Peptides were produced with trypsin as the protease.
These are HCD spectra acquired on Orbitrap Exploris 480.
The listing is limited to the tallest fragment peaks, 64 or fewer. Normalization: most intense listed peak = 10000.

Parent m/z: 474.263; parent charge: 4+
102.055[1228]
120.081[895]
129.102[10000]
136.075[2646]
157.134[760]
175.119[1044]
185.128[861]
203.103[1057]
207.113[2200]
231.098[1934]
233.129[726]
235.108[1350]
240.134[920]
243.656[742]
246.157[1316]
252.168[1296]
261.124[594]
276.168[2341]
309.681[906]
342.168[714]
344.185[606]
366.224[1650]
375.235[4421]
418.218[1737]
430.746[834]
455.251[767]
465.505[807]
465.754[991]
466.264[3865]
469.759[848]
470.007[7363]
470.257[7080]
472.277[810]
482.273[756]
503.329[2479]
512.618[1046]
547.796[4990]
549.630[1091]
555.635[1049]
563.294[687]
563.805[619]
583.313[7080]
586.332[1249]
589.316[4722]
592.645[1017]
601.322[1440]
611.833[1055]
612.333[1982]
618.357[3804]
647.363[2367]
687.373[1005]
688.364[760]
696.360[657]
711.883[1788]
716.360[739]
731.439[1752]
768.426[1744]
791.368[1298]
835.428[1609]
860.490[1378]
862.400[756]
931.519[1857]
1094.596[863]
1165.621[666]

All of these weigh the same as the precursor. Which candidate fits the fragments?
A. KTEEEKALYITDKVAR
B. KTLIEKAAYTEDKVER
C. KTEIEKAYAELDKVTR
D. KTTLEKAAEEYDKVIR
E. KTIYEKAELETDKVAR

The answer is C.

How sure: confident, 99%
Assigned peaks: E immonium = 102.055; Y immonium = 136.075; y1 = 175.119; TE-CO internal = 203.103; AY-CO internal = 207.113; TE internal = 231.098; AY internal = 235.108; y4-NH3 2+ = 243.656; y4 2+ = 252.168; y2 = 276.168; y5 2+ = 309.681; b3-NH3 = 342.168; y6 2+ = 366.224; y3 = 375.235; y7 2+ = 430.746; b4-NH3 = 455.251; y8 2+ = 466.264; precursor-H2O 4+ = 469.759; precursor-NH3 4+ = 470.007; precursor-NH3 4+ 13C = 470.257; b4 = 472.277; y4 = 503.329; y13 3+ = 512.618; y9 2+ = 547.796; y14 3+ = 555.635; y10 2+ = 583.313; y15 3+ = 589.316; b5 = 601.322; y5 = 618.357; y11 2+ = 647.363; b12 2+ = 696.360; y12 2+ = 711.883; y6 = 731.439; y13 2+ = 768.426; y7 = 860.490; y8 = 931.519; y9 = 1094.596; y10 = 1165.621